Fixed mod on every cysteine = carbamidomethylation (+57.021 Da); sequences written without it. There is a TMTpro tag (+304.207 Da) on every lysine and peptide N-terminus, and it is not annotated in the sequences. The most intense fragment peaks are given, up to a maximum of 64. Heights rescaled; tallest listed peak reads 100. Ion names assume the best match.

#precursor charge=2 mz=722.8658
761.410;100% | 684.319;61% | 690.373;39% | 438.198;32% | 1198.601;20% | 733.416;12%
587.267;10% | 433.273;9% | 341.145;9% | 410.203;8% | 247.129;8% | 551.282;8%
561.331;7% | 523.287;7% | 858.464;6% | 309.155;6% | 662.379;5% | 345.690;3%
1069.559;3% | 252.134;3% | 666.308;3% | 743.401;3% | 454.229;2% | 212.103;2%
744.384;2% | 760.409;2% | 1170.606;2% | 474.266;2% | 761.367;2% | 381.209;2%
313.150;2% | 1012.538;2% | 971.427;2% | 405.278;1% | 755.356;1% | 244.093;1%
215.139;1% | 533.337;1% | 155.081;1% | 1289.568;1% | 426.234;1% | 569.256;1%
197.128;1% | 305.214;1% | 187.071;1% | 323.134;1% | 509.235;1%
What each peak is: 155.081 [PG internal], 187.071 [GE internal], 212.103 [PGG internal], 244.093 [GGE internal], 247.129 [y2], 252.134 [PPG internal], 305.214 [cleaved tag], 309.155 [PPGG internal], 341.145 [PGGE internal], 405.278 [a1], 433.273 [b1], 438.198 [PPGGE internal], 454.229 [PGGEI internal], 533.337 [a2], 551.282 [PPGGEI internal], 561.331 [b2], 569.256 [y6-18], 587.267 [y6], 662.379 [a3], 666.308 [y7-18], 684.319 [y7], 690.373 [b3], 733.416 [a4], 743.401 [b4-18], 744.384 [b4-17], 755.356 [y8], 761.410 [b4], 858.464 [b5], 1012.538 [b7], 1069.559 [b8], 1170.606 [a9], 1198.601 [b9]
Peptide matches:
* QQEAPPGGEID, very high
Chemical formula: C55[13C]7H98N14[15N]2O23 | Mass error: +0.3 ppm | Share of listed intensity explained: 91% | Bonds covered: 8 of 10 | Precursor neutral mass: 1443.717 Da

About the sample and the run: The specimen is from Mus musculus. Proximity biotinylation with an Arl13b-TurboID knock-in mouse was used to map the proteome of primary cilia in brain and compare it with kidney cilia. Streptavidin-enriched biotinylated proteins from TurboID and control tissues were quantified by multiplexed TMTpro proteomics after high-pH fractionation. The sample: extract: streptavidin-enriched biotinylated proteins; fraction: fraction 1. Digestion: trypsin. The peptide ions were fragmented by HCD.